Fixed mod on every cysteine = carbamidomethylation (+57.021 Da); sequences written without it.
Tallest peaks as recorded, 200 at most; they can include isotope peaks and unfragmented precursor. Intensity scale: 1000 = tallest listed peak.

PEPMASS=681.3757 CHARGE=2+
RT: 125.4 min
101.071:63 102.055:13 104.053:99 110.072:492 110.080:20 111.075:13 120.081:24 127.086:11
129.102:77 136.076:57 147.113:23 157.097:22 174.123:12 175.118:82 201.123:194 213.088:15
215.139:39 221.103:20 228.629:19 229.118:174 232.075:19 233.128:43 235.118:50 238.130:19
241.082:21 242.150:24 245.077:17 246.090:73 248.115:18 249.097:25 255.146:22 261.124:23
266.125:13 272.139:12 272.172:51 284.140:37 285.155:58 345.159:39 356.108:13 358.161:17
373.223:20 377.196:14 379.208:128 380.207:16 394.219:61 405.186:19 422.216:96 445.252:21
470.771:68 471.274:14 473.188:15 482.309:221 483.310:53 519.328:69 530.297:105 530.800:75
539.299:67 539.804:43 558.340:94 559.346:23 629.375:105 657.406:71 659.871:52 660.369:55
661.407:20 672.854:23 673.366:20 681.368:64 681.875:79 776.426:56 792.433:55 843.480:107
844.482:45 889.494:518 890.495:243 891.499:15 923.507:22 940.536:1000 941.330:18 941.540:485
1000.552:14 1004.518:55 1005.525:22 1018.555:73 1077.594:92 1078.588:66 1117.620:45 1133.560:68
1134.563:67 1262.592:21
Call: [Carbamyl]-LQHPWVGIVNR (confidence 80%); or another sequence or form (confidence 20%)
Assigned peaks: immonium Q at 101.071; immonium H at 110.072; immonium H isotope at 111.075; a(1) at 129.102; b(1) at 157.097; y(1) at 175.118; internal HP at 235.118; internal QH-CO at 238.130; internal QH at 266.125; y(2)-NH3 at 272.139; internal PW at 284.140; b(2) at 285.155; a(3) at 394.219; b(3)-NH3 at 405.186; b(3) at 422.216; y(8)²⁺ at 470.771; y(8)²⁺ isotope at 471.274; y(9)²⁺ at 539.299; y(9)²⁺ isotope at 539.804; y(5) at 558.340; y(5) isotope at 559.346; y(6) at 657.406; p-NH3²⁺ at 672.854; y(7) at 843.480; y(7) isotope at 844.482; y(8)-NH3 at 923.507; y(8) at 940.536; y(8) isotope at 941.540; y(9) at 1077.594; y(9) isotope at 1078.588

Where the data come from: Digested with trypsin. What were the spectra measured on? Q Exactive.